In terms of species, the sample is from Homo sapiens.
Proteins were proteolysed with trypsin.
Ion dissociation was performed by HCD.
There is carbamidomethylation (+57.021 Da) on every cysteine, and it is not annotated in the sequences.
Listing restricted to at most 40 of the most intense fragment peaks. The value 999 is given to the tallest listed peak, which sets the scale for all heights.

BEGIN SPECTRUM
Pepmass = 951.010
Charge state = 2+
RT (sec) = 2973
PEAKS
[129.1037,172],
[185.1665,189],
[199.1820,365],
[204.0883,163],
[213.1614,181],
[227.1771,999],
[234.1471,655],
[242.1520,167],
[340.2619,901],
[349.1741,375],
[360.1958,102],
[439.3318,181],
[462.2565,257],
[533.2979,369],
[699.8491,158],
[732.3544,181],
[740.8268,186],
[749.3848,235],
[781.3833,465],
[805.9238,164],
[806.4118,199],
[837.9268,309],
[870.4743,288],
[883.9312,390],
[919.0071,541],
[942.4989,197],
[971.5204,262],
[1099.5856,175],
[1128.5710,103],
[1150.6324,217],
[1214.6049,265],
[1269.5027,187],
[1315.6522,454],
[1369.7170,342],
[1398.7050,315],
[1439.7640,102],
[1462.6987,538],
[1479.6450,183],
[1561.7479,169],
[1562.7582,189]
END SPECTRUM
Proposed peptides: {"LLLVM(+15.99)TDQTSHLALDSK": 0.99}
PTMs: oxidation on M5; Elemental formula: C82H141N21O28S; Monoisotopic mass: 1899.9976 Da; Explained intensity: 77%; Species: Homo sapiens; Observed mass: 1900.005 Da; Residues whose order the peaks leave open: S10-L12, S16-K17
What each peak is: b_2 227.1771, b_3 340.2619, y_2 234.1471, p-CH4SO++ 919.0071, y_13 1462.6987, y_14++ 781.3833, y_12 1315.6522, y_3 349.1741, y_5 533.2979, a_2 199.1820, y_15++ 837.9268, y_8 870.4743, y_11 1214.6049, y_9 971.5204, y_4 462.2565, y_14-CH4SO++ 749.3848, p-NH3++ 942.4989, LV-CO internal 185.1665, y_14 13C 1562.7582, b_4 439.3318, LV internal 213.1614, y_10 1099.5856, y_1-H2O 129.1037, y_14 1561.7479, y_15-CH4SO++ 805.9238, LVM(+15.99) internal 360.1958, b_13 1439.7640